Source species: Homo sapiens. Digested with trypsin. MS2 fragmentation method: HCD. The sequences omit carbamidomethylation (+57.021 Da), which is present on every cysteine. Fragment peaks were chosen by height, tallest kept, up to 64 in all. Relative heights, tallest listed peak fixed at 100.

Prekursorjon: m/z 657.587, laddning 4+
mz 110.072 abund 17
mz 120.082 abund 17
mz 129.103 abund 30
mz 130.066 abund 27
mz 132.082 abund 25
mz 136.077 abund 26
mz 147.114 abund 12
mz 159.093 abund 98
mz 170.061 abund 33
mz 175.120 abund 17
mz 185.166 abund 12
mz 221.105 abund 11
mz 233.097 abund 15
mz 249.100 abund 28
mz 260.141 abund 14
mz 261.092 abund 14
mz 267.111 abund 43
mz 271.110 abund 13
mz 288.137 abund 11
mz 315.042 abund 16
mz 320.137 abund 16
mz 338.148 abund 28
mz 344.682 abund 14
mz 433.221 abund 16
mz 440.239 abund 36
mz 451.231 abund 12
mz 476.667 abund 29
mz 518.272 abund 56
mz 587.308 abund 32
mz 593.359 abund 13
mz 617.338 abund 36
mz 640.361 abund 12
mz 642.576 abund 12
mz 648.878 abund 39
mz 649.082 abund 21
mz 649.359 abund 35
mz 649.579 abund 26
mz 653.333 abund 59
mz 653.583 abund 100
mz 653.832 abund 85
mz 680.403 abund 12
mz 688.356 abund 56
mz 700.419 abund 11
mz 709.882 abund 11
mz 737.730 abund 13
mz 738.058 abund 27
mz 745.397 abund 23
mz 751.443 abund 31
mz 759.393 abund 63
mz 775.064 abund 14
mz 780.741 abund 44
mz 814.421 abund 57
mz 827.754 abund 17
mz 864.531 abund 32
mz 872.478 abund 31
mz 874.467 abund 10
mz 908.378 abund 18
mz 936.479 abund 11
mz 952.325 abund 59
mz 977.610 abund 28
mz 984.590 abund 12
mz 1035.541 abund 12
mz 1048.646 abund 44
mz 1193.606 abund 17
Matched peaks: y1 +R 175.12; y3 +HQ 440.24; y4 +F 587.31; y5 +T 688.36; y5 2+ 344.68; y6 +A 759.39; y7 +L 872.48; y8 +Y 1035.54; y8 2+ 518.27; y10 +GT 1193.61; y12 2+ +PK 709.88; y18 3+ 737.73; y19 3+ +E 780.74; y20 3+ +T 814.42; b2 +WT 288.14; a2 260.14; parent-NH3 4+ 653.33; immonium H 110.07; immonium F 120.08; immonium Y 136.08; immonium W 159.09; parent-NH3 4+ iso1 653.58; parent-NH3 4+ iso2 653.83; y18 3+ iso1 738.06
Leading candidate: WTETYVRWSPKGTYLATFHQR
Probability: 0.99
Elemental formula: C123H175N33O32
Theoretical neutral mass: 2626.3081 Da
Matched intensity: 50%
Bond coverage: 12 of 20
Species: Homo sapiens
Precursor neutral mass: 2626.319 Da
Order not fixed by the main ion series: T4-S9, P10-K11, G12-T13, H19-Q20